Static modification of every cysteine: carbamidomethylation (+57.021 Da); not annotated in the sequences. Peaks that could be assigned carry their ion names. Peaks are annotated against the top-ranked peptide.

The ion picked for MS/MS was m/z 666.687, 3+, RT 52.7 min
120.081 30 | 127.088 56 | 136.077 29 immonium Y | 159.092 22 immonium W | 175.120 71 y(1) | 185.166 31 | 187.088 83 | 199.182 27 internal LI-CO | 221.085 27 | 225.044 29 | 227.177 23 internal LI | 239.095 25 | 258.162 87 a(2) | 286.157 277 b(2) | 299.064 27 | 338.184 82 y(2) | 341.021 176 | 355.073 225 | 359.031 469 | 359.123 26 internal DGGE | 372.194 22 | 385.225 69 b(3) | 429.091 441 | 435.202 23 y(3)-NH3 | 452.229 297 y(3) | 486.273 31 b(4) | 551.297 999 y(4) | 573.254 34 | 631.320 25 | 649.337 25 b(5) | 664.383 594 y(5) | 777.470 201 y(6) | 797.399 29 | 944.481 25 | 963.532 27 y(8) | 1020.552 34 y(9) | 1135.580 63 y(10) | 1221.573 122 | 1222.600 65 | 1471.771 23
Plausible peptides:
* VWVTYTLDGGELIVNYR [firm]
Modified residues: none | Chemical formula: C93H140N22O27 | Calculated monoisotopic mass: 1997.0258 Da | Taxon: Homo sapiens | Observed mass: 1997.039 Da | Order not shown by the fragments: V1-W2, T6-L7, G10-E11

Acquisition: Source species: Homo sapiens. The peptides come from proteins digested with trypsin. Peptide fragmentation: HCD.